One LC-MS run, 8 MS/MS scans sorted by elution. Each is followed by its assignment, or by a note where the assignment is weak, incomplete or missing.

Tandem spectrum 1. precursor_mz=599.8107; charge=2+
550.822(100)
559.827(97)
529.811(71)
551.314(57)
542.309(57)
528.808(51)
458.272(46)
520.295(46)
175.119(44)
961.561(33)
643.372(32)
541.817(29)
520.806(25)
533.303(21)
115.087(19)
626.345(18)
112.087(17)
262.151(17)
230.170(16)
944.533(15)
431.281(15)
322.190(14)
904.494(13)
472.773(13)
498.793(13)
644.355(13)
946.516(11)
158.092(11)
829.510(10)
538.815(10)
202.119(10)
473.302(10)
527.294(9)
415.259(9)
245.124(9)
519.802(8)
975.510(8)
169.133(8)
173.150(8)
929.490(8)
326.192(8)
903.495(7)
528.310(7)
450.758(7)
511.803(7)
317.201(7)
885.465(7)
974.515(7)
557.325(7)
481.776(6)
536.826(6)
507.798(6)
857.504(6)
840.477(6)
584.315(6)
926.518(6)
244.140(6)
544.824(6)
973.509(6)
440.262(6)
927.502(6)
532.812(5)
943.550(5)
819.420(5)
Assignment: [TMT6plex]-SRTS[Phospho]PVSR [0.99]
Precursor error: -0.1 ppm | Protein match: Serine/arginine repetitive matrix protein 2 (SRRM2, Q9UQ35) | Residues: 1890-1897
Assignments:
550.822(100) = parent-H3PO4^2
559.827(97) = ?
529.811(71) = ?
551.314(57) = ?
542.309(57) = ?
528.808(51) = ?
458.272(46) = y4
520.295(46) = ?
175.119(44) = y1
961.561(33) = ?
643.372(32) = b4-H3PO4
541.817(29) = ?
520.806(25) = ?
533.303(21) = ?
115.087(19) = ?
626.345(18) = ?
112.087(17) = imm. R-NH3
262.151(17) = y2
230.170(16) = cleaved tag
944.533(15) = ?
431.281(15) = ?
322.190(14) = b4-H3PO4^2
904.494(13) = ?
472.773(13) = ?
498.793(13) = ?
644.355(13) = ?
946.516(11) = ?
158.092(11) = y1-NH3
829.510(10) = ?
538.815(10) = ?
202.119(10) = ?
473.302(10) = b2
527.294(9) = y5-H3PO4
415.259(9) = ?
245.124(9) = y2-NH3
519.802(8) = ?
975.510(8) = ?
169.133(8) = ?
173.150(8) = ?
929.490(8) = ?
326.192(8) = ?
903.495(7) = ?
528.310(7) = ?
450.758(7) = ?
511.803(7) = ?
317.201(7) = b1
885.465(7) = ?
974.515(7) = ?
557.325(7) = b3-NH3
481.776(6) = ?
536.826(6) = ?
507.798(6) = ?
857.504(6) = ?
840.477(6) = ?
584.315(6) = ?
926.518(6) = b7-H3PO4
244.140(6) = y2-H2O
544.824(6) = ?
973.509(6) = ?
440.262(6) = y4-H2O
927.502(6) = ?
532.812(5) = ?
943.550(5) = ?
819.420(5) = ?

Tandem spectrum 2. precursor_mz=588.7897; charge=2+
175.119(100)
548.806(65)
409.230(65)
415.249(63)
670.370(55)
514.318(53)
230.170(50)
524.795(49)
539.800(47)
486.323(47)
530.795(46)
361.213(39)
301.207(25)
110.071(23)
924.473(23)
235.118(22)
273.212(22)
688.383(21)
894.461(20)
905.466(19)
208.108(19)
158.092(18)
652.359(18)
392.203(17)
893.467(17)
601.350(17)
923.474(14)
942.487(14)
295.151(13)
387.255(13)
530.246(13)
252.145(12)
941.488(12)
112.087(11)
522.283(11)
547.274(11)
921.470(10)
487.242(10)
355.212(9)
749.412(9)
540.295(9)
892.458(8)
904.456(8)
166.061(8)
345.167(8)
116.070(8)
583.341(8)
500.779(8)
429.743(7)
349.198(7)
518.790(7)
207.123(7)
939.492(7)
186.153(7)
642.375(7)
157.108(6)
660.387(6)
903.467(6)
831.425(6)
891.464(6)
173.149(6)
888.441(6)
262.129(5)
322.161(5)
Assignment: [TMT6plex]-ANVSS[Phospho]PHR [0.98]
Precursor error: -0.2 ppm | Protein match: Proteasome inhibitor PI31 subunit (PSMF1, Q92530) | Residues: 149-156
Assignments:
175.119(100) = y1
548.806(65) = ?
409.230(65) = y3
415.249(63) = b2
670.370(55) = b5-H3PO4
514.318(53) = b3
230.170(50) = cleaved tag
524.795(49) = ?
539.800(47) = parent-H3PO4^2
486.323(47) = a3
530.795(46) = ?
361.213(39) = ?
301.207(25) = b1
110.071(23) = imm. H
924.473(23) = ?
235.118(22) = PH internal
273.212(22) = a1
688.383(21) = ?
894.461(20) = ?
905.466(19) = ?
208.108(19) = ?
158.092(18) = y1-NH3
652.359(18) = ?
392.203(17) = y3-NH3
893.467(17) = ?
601.350(17) = b4
923.474(14) = ?
942.487(14) = ?
295.151(13) = y2-NH3
387.255(13) = a2
530.246(13) = ?
252.145(12) = ?
941.488(12) = ?
112.087(11) = imm. R-NH3
522.283(11) = ?
547.274(11) = ?
921.470(10) = ?
487.242(10) = ?
355.212(9) = ?
749.412(9) = ?
540.295(9) = ?
892.458(8) = ?
904.456(8) = ?
166.061(8) = ?
345.167(8) = ?
116.070(8) = ?
583.341(8) = b4-H2O
500.779(8) = ?
429.743(7) = ?
349.198(7) = ?
518.790(7) = ?
207.123(7) = PH-CO internal
939.492(7) = ?
186.153(7) = ?
642.375(7) = ?
157.108(6) = y1-H2O
660.387(6) = ?
903.467(6) = ?
831.425(6) = ?
891.464(6) = ?
173.149(6) = ?
888.441(6) = ?
262.129(5) = ?
322.161(5) = ?

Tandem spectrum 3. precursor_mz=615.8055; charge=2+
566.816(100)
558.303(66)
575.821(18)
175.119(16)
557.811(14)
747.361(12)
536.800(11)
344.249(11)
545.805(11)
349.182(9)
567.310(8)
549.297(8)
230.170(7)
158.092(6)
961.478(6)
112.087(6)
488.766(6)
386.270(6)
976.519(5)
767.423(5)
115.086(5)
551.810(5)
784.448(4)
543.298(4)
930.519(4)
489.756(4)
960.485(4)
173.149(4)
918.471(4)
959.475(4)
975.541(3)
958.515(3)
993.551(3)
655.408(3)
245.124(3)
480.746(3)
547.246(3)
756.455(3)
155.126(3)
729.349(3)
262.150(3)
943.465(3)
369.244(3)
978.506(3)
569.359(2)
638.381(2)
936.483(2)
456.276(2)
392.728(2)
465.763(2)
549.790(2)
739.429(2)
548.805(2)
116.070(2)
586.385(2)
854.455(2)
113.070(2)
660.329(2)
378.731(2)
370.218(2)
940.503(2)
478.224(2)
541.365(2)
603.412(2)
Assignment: [TMT6plex]-RSIS[Phospho]ESSR [0.99]
Precursor error: -0.3 ppm | Protein match: Pinin (PNN, Q9H307) | Residues: 689-696
Assignments:
566.816(100) = parent-H3PO4^2
558.303(66) = ?
575.821(18) = ?
175.119(16) = y1
557.811(14) = ?
747.361(12) = y7-H3PO4
536.800(11) = ?
344.249(11) = ?
545.805(11) = ?
349.182(9) = y3
567.310(8) = ?
549.297(8) = ?
230.170(7) = cleaved tag
158.092(6) = y1-NH3
961.478(6) = ?
112.087(6) = imm. R-NH3
488.766(6) = ?
386.270(6) = b1
976.519(5) = ?
767.423(5) = ?
115.086(5) = ?
551.810(5) = ?
784.448(4) = b5-H3PO4
543.298(4) = ?
930.519(4) = ?
489.756(4) = ?
960.485(4) = ?
173.149(4) = ?
918.471(4) = ?
959.475(4) = ?
975.541(3) = ?
958.515(3) = b7-H3PO4
993.551(3) = ?
655.408(3) = b4-H3PO4
245.124(3) = y2-NH3
480.746(3) = ?
547.246(3) = y5-H3PO4
756.455(3) = ?
155.126(3) = ?
729.349(3) = ?
262.150(3) = y2
943.465(3) = ?
369.244(3) = ?
978.506(3) = ?
569.359(2) = b3-NH3
638.381(2) = ?
936.483(2) = ?
456.276(2) = b2-NH3
392.728(2) = b5-H3PO4^2
465.763(2) = ?
549.790(2) = ?
739.429(2) = ?
548.805(2) = ?
116.070(2) = ?
586.385(2) = b3
854.455(2) = ?
113.070(2) = ?
660.329(2) = y6-H3PO4
378.731(2) = ?
370.218(2) = ?
940.503(2) = ?
478.224(2) = y4
541.365(2) = ?
603.412(2) = ?

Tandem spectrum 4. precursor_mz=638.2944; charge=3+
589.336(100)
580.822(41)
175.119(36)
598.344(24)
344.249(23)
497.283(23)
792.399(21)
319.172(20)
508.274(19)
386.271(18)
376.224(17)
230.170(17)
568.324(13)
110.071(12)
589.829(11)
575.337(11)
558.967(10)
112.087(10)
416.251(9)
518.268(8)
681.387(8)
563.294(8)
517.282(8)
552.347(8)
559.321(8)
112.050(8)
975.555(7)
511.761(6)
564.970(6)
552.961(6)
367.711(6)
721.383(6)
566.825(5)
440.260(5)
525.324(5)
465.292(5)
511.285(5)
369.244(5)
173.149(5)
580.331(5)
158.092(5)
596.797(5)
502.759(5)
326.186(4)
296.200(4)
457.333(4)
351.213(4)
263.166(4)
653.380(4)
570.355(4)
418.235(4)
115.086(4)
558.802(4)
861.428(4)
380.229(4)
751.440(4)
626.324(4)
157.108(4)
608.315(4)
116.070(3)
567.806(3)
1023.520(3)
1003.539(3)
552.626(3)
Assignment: [TMT6plex]-IRHDS[Phospho]SDTS[Phospho]PPRR [0.35]; [TMT6plex]-IRHDSS[Phospho]DTS[Phospho]PPRR [0.30]; [TMT6plex]-IRHDS[Phospho]SDT[Phospho]SPPRR [0.10]; [TMT6plex]-IRHDSS[Phospho]DT[Phospho]SPPRR [0.05]
Localization is not certain.
Protein match: BUD13 homolog (BUD13, Q9BRD0) | Residues: 180-192
Assignments for the first candidate:
589.336(100) = ?
580.822(41) = ?
175.119(36) = y1
598.344(24) = ?
344.249(23) = ?
497.283(23) = ?
792.399(21) = ?
319.172(20) = ?
508.274(19) = ?
386.271(18) = ?
376.224(17) = b4^2
230.170(17) = cleaved tag
568.324(13) = ?
110.071(12) = imm. H
589.829(11) = ?
575.337(11) = ?
558.967(10) = ?
112.087(10) = imm. R-NH3
416.251(9) = ?
518.268(8) = ?
681.387(8) = ?
563.294(8) = ?
517.282(8) = ?
552.347(8) = ?
559.321(8) = ?
112.050(8) = ?
975.555(7) = ?
511.761(6) = b7-H3PO4^2
564.970(6) = ?
552.961(6) = ?
367.711(6) = b4-NH3^2
721.383(6) = ?
566.825(5) = ?
440.260(5) = ?
525.324(5) = y4
465.292(5) = ?
511.285(5) = ?
369.244(5) = ?
173.149(5) = ?
580.331(5) = ?
158.092(5) = y1-NH3
596.797(5) = ?
502.759(5) = ?
326.186(4) = ?
296.200(4) = ?
457.333(4) = ?
351.213(4) = ?
263.166(4) = y4^2
653.380(4) = ?
570.355(4) = ?
418.235(4) = ?
115.086(4) = ?
558.802(4) = ?
861.428(4) = ?
380.229(4) = ?
751.440(4) = b4
626.324(4) = ?
157.108(4) = y1-H2O
608.315(4) = ?
116.070(3) = ?
567.806(3) = ?
1023.520(3) = ?
1003.539(3) = ?
552.626(3) = ?

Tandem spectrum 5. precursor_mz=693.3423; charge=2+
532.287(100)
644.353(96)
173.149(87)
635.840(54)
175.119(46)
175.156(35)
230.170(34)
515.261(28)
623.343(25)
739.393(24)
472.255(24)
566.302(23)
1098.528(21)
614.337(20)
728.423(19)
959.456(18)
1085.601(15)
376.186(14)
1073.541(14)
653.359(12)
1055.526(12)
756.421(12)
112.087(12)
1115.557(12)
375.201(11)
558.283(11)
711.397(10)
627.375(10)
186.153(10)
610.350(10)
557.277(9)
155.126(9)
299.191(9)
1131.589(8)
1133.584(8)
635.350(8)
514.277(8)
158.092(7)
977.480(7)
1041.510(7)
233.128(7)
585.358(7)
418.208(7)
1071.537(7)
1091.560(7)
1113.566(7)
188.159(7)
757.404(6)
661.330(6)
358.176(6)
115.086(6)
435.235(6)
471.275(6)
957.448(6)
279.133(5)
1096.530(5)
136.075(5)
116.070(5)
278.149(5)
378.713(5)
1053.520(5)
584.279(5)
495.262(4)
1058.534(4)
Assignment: [TMT6plex]-S[Phospho]ATREPPYR [0.90]; [TMT6plex]-SAT[Phospho]REPPYR [0.05]
Localization is not certain.
Precursor error: -0.2 ppm | Protein match: Matrin-3 (MATR3, P43243) | Residues: 164-172
Assignments for the first candidate:
532.287(100) = y4
644.353(96) = parent-H3PO4^2
173.149(87) = ?
635.840(54) = ?
175.119(46) = y1
175.156(35) = ?
230.170(34) = cleaved tag
515.261(28) = y4-NH3
623.343(25) = ?
739.393(24) = ?
472.255(24) = ?
566.302(23) = ?
1098.528(21) = ?
614.337(20) = ?
728.423(19) = ?
959.456(18) = ?
1085.601(15) = ?
376.186(14) = ?
1073.541(14) = ?
653.359(12) = ?
1055.526(12) = ?
756.421(12) = b5-H3PO4
112.087(12) = imm. R-NH3
1115.557(12) = ?
375.201(11) = ?
558.283(11) = ?
711.397(10) = ?
627.375(10) = b4-H3PO4
186.153(10) = ?
610.350(10) = ?
557.277(9) = ?
155.126(9) = ?
299.191(9) = ?
1131.589(8) = ?
1133.584(8) = ?
635.350(8) = ?
514.277(8) = y4-H2O
158.092(7) = y1-NH3
977.480(7) = ?
1041.510(7) = ?
233.128(7) = ?
585.358(7) = ?
418.208(7) = y3-NH3
1071.537(7) = ?
1091.560(7) = ?
1113.566(7) = ?
188.159(7) = ?
757.404(6) = ?
661.330(6) = y5
358.176(6) = PPY internal
115.086(6) = ?
435.235(6) = y3
471.275(6) = b3-H3PO4
957.448(6) = ?
279.133(5) = ?
1096.530(5) = ?
136.075(5) = imm. Y
116.070(5) = ?
278.149(5) = ?
378.713(5) = b5-H3PO4^2
1053.520(5) = ?
584.279(5) = ?
495.262(4) = y8^2
1058.534(4) = ?

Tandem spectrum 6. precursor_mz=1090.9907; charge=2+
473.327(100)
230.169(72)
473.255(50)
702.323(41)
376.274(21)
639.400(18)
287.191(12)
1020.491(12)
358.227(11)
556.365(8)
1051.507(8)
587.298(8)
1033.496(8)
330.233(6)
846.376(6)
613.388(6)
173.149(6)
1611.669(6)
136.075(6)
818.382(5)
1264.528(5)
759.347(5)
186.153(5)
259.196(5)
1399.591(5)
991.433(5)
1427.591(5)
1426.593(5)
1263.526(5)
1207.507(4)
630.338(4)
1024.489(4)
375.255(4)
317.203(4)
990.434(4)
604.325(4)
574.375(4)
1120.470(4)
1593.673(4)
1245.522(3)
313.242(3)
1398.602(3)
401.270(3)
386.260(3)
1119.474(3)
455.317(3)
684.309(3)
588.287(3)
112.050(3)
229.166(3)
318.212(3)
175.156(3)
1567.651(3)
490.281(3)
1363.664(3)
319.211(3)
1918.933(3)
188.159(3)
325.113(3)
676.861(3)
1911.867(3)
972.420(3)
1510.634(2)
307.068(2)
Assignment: [TMT6plex]-GADNDGSGSESGYT[Phospho]TPK[TMT6plex] [0.55]; [TMT6plex]-GADNDGSGSESGYTT[Phospho]PK[TMT6plex] [0.40]
Localization is not certain.
Protein match: FMR1-interacting protein NUFIP2 (NUFIP2, Q7Z417) | Residues: 206-222
Assignments for the first candidate:
473.327(100) = y2
230.169(72) = cleaved tag
473.255(50) = b3
702.323(41) = b5
376.274(21) = y1
639.400(18) = ?
287.191(12) = b1
1020.491(12) = ?
358.227(11) = b2
556.365(8) = y3-H2O
1051.507(8) = ?
587.298(8) = b4
1033.496(8) = ?
330.233(6) = a2
846.376(6) = b7
613.388(6) = ?
173.149(6) = ?
1611.669(6) = ?
136.075(6) = imm. Y
818.382(5) = a7
1264.528(5) = b12+i
759.347(5) = b6
186.153(5) = ?
259.196(5) = a1
1399.591(5) = ?
991.433(5) = b9+i
1427.591(5) = b13+i
1426.593(5) = b13
1263.526(5) = b12
1207.507(4) = ?
630.338(4) = ?
1024.489(4) = ?
375.255(4) = ?
317.203(4) = ?
990.434(4) = b9
604.325(4) = ?
574.375(4) = y3
1120.470(4) = b10+i
1593.673(4) = ?
1245.522(3) = b12-H2O
313.242(3) = ?
1398.602(3) = a13
401.270(3) = ?
386.260(3) = ?
1119.474(3) = b10
455.317(3) = y2-H2O
684.309(3) = b5-H2O
588.287(3) = ?
112.050(3) = ?
229.166(3) = ?
318.212(3) = ?
175.156(3) = ?
1567.651(3) = ?
490.281(3) = ?
1363.664(3) = ?
319.211(3) = ?
1918.933(3) = ?
188.159(3) = ?
325.113(3) = ?
676.861(3) = ?
1911.867(3) = ?
972.420(3) = b9-H2O
1510.634(2) = ?
307.068(2) = ?

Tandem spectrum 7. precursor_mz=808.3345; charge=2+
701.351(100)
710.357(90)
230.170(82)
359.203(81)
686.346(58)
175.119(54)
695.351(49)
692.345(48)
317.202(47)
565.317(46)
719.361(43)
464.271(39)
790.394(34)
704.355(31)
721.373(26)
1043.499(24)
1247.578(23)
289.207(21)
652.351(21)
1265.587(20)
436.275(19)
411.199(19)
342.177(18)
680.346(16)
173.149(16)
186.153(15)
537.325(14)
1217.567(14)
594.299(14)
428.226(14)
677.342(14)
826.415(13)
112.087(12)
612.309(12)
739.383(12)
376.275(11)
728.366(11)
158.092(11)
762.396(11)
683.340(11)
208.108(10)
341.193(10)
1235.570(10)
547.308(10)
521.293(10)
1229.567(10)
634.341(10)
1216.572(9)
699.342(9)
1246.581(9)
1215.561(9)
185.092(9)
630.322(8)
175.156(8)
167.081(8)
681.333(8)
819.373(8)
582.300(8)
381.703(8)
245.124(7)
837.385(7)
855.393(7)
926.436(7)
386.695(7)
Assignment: [TMT6plex]-SFTSSS[Phospho]PSS[Phospho]PSR [0.40]; [TMT6plex]-SFTSSSPS[Phospho]S[Phospho]PSR [0.25]; [TMT6plex]-SFTSS[Phospho]SPSS[Phospho]PSR [0.15]; [TMT6plex]-SFTSS[Phospho]S[Phospho]PSSPSR [0.15]
Localization is not certain.
Protein match: Sorbin and SH3 domain-containing protein 2 (SORBS2, O94875) | Residues: 294-305
Assignments for the first candidate:
701.351(100) = ?
710.357(90) = ?
230.170(82) = cleaved tag
359.203(81) = y3
686.346(58) = ?
175.119(54) = y1
695.351(49) = ?
692.345(48) = ?
317.202(47) = b1
565.317(46) = b3
719.361(43) = ?
464.271(39) = b2
790.394(34) = ?
704.355(31) = ?
721.373(26) = b5-H2O
1043.499(24) = ?
1247.578(23) = ?
289.207(21) = a1
652.351(21) = b4
1265.587(20) = ?
436.275(19) = a2
411.199(19) = ?
342.177(18) = y3-NH3
680.346(16) = ?
173.149(16) = ?
186.153(15) = ?
537.325(14) = a3
1217.567(14) = ?
594.299(14) = ?
428.226(14) = y4-H3PO4
677.342(14) = ?
826.415(13) = ?
112.087(12) = imm. R-NH3
612.309(12) = y6-H3PO4
739.383(12) = b5
376.275(11) = ?
728.366(11) = ?
158.092(11) = y1-NH3
762.396(11) = ?
683.340(11) = ?
208.108(10) = ?
341.193(10) = y3-H2O
1235.570(10) = ?
547.308(10) = b3-H2O
521.293(10) = ?
1229.567(10) = ?
634.341(10) = b4-H2O
1216.572(9) = ?
699.342(9) = ?
1246.581(9) = ?
1215.561(9) = ?
185.092(9) = ?
630.322(8) = ?
175.156(8) = ?
167.081(8) = ?
681.333(8) = ?
819.373(8) = ?
582.300(8) = ?
381.703(8) = ?
245.124(7) = y2-NH3
837.385(7) = ?
855.393(7) = ?
926.436(7) = ?
386.695(7) = ?

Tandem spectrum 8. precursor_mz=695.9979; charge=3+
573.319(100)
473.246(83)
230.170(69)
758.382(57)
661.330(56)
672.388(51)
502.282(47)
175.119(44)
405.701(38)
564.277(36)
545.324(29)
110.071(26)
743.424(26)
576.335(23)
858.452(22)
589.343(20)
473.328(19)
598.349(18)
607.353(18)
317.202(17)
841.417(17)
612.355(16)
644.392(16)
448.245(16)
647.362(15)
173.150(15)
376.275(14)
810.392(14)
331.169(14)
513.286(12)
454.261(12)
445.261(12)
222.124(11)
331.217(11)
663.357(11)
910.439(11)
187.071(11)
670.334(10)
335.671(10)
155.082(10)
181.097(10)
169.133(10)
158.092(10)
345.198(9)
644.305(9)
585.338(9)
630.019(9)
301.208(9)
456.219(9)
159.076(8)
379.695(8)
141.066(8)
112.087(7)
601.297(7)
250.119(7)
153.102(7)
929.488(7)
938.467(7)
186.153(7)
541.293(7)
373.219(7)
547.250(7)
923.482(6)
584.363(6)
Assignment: [TMT6plex]-SHSQAS[Phospho]LAGPGPVDPSNR [0.85]; [TMT6plex]-SHS[Phospho]QASLAGPGPVDPSNR [0.05]
Localization is not certain.
Precursor error: -6.0 ppm | Protein match: Cingulin (CGN, Q9P2M7) | Residues: 135-152
Assignments for the first candidate:
573.319(100) = ?
473.246(83) = y4
230.170(69) = cleaved tag
758.382(57) = ?
661.330(56) = ?
672.388(51) = ?
502.282(47) = ?
175.119(44) = y1
405.701(38) = ?
564.277(36) = ?
545.324(29) = ?
110.071(26) = imm. H
743.424(26) = ?
576.335(23) = ?
858.452(22) = ?
589.343(20) = ?
473.328(19) = ?
598.349(18) = ?
607.353(18) = ?
317.202(17) = b1
841.417(17) = y8
612.355(16) = ?
644.392(16) = ?
448.245(16) = ?
647.362(15) = ?
173.150(15) = ?
376.275(14) = ?
810.392(14) = ?
331.169(14) = ?
513.286(12) = ?
454.261(12) = b2
445.261(12) = ?
222.124(11) = ?
331.217(11) = ?
663.357(11) = ?
910.439(11) = ?
187.071(11) = ?
670.334(10) = ?
335.671(10) = ?
155.082(10) = ?
181.097(10) = ?
169.133(10) = ?
158.092(10) = y1-NH3
345.198(9) = ?
644.305(9) = ?
585.338(9) = ?
630.019(9) = ?
301.208(9) = ?
456.219(9) = y4-NH3
159.076(8) = ?
379.695(8) = ?
141.066(8) = ?
112.087(7) = imm. R-NH3
601.297(7) = ?
250.119(7) = ?
153.102(7) = ?
929.488(7) = ?
938.467(7) = y9
186.153(7) = ?
541.293(7) = b3
373.219(7) = ?
547.250(7) = ?
923.482(6) = ?
584.363(6) = ?

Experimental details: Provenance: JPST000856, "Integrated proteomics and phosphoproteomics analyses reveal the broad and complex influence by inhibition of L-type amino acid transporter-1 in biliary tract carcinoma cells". Sample from Homo sapiens. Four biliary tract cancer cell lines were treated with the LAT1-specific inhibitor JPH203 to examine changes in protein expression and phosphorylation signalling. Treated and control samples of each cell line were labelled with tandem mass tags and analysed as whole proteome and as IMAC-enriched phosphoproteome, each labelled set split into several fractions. Sample conditions: strain: HuCCT1; material: biliary tract cancer cells; extract: IMAC phosphopeptide enrichment. Digestion protease: trypsin. The instrument in this experiment was Q Exactive.